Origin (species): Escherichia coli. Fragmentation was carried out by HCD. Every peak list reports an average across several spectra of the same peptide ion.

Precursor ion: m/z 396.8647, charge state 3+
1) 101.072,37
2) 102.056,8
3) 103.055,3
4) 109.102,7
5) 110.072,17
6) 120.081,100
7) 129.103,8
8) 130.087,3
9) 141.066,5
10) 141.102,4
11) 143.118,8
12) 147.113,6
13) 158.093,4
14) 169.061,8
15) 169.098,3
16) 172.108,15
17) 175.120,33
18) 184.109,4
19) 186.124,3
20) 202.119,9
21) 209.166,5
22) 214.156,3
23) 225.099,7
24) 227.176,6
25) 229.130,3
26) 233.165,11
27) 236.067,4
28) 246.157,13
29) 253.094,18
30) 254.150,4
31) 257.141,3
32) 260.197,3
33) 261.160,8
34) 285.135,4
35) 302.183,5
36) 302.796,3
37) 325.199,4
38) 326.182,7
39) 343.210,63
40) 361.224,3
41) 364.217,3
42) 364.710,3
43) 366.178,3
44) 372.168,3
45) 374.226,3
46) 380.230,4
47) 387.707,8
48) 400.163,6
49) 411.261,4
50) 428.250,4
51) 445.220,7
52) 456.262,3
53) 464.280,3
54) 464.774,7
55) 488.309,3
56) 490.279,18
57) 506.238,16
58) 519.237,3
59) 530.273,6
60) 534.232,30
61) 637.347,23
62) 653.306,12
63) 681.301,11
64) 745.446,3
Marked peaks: y1 +R = 175.12, y2 +A = 246.16, y3 +P = 343.21, y3^2+ = 172.11, y4 +F = 490.28, y5 +F = 637.35, y6^2+ +H = 387.71, y7^2+ +D = 445.22, y9^2+ +GL = 530.27, y1-17 = 158.09, y2-17 = 229.13, y3-18 = 325.20, y3-17 = 326.18, b2-18 = 169.06, b5-18 = 534.23, b6-18 = 681.30, a1 = 102.06, internal PA-28 = 141.10, internal PA = 169.10, internal DH-28 = 225.10, internal DH = 253.09, internal HF-28 = 257.14, internal HF = 285.14, internal LDH = 366.18, internal DHF = 400.16, imm H = 110.07, imm F = 120.08
Peptide: EGLDHFFPAR (prob. 0.99)
Modified residues: none
Chemical formula: C55H77N15O15
Backbone bonds with an ion: 8 of 9
Order taken from the database: G2-L3